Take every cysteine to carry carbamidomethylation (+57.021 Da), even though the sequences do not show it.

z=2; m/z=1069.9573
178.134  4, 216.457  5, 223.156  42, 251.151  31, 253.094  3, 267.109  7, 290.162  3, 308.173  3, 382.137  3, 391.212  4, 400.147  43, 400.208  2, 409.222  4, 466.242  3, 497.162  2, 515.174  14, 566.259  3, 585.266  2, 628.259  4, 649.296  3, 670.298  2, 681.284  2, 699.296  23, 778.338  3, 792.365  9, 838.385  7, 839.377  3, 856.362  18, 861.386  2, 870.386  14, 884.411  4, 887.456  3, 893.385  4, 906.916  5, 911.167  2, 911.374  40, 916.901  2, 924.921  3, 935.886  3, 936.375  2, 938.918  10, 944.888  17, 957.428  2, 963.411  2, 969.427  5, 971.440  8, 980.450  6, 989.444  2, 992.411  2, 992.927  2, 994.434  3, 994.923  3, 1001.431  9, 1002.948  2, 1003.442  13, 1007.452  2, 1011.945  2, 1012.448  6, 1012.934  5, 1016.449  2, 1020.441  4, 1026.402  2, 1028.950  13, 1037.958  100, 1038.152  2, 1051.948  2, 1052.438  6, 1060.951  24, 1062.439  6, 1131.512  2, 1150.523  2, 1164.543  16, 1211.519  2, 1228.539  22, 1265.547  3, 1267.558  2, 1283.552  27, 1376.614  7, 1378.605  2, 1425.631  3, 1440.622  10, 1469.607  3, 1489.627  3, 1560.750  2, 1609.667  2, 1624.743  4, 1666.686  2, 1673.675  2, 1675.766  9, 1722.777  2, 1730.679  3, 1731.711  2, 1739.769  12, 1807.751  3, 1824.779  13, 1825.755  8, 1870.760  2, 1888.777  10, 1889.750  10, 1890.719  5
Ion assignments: [(223.156, "a2"), (251.151, "b2"), (253.094, "int(DH)"), (267.109, "int(HE)"), (290.162, "b3-H2O"), (308.173, "b3"), (382.137, "y3-H2O"), (391.212, "b4-H2O"), (400.147, "y3"), (409.222, "b4"), (466.242, "b5"), (497.162, "y4-H2O"), (515.174, "y4"), (628.259, "y5"), (649.296, "int(PDALDH)"), (670.298, "b7"), (681.284, "y6-H2O"), (699.296, "y6"), (792.365, "b9-CH4SO"), (856.362, "b9"), (861.386, "b17-H2O^2"), (870.386, "b17^2"), (911.374, "y8"), (935.886, "y18-H2O^2"), (936.375, "y18-NH3^2"), (938.918, "b18^2"), (944.888, "y18^2"), (969.427, "y19-CH4SO^2"), (994.434, "b19-H2O^2"), (994.923, "b19-NH3^2"), (1001.431, "y19^2"), (1003.442, "b19^2"), (1026.402, "y9"), (1037.958, "prec-CH4SO^2"), (1060.951, "prec-H2O^2"), (1164.543, "b12-CH4SO"), (1211.519, "b12-NH3"), (1228.539, "b12"), (1265.547, "y11-H2O"), (1283.552, "y11"), (1376.614, "b14-CH4SO"), (1440.622, "b14"), (1469.607, "y13"), (1560.750, "b16-CH4SO"), (1609.667, "y15-CH4SO"), (1624.743, "b16"), (1666.686, "y16-CH4SO"), (1673.675, "y15"), (1675.766, "b17-CH4SO"), (1730.679, "y16"), (1739.769, "b17"), (1870.760, "y18-H2O"), (1888.777, "y18")]
Peptide: HIGTGGM(ox)ADTRDPDALDHED, probability 99%
Theoretical neutral mass: 2137.8971 Da
Error: +1.4 ppm
Intensity explained: 77%
Bonds covered: 15 of 19
Cleavage: one end was not made by the enzyme
Residues the ladder does not order: G6-M7, A8-D9, T10-R11, P13-D14

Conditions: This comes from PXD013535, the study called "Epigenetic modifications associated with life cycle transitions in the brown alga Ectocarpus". Sample: Ectocarpus siliculosus. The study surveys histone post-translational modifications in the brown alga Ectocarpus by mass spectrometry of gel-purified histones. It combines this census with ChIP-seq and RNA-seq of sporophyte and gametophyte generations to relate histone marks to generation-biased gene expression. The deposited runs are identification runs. The sample: strain: Ec32; material: histones from isolated nuclei; extract: acid-extracted histones, SDS-PAGE gel band, protease digest. Proteolysis: trypsin. MS instrument: Q Exactive HF-X | fragmentation: HCD.